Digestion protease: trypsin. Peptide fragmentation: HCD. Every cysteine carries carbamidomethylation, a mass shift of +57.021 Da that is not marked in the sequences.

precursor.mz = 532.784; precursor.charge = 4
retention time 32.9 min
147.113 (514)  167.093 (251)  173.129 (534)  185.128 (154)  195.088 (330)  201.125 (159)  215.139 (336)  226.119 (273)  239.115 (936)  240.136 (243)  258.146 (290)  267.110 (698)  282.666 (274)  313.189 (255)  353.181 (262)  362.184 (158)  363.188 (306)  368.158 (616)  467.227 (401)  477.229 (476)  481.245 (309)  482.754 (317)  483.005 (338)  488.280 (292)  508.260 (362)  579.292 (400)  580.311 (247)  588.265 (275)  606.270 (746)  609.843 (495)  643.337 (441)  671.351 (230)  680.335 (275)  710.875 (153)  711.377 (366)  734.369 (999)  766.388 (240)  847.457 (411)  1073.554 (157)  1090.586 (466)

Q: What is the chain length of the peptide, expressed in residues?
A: The peptide is 18 residues long.

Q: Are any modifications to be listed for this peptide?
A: No, none to report.

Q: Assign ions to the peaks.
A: 147.113 y1, 363.188 y3, 477.229 y4, 239.115 y4^2+, 606.270 y5, 734.369 y6, 847.457 y7, 488.280 y8^2+, 1090.586 y9, 609.843 y10^2+, 710.875 y12^2+, 643.337 y16^3+, 482.754 y16^4+, 201.125 b2, 467.227 b4, 580.311 b5, 258.146 y2-H2O, 588.265 y5-H2O, 1073.554 y9-NH3, 766.388 y13-NH3^2+, 173.129 a2, 267.110 HE internal, 313.189 LQA internal, 368.158 THE internal, 481.245 THEL internal, 483.005 y16^4+ 13C

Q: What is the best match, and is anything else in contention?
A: VTHELQAMKDKIKENSEK, probability 99%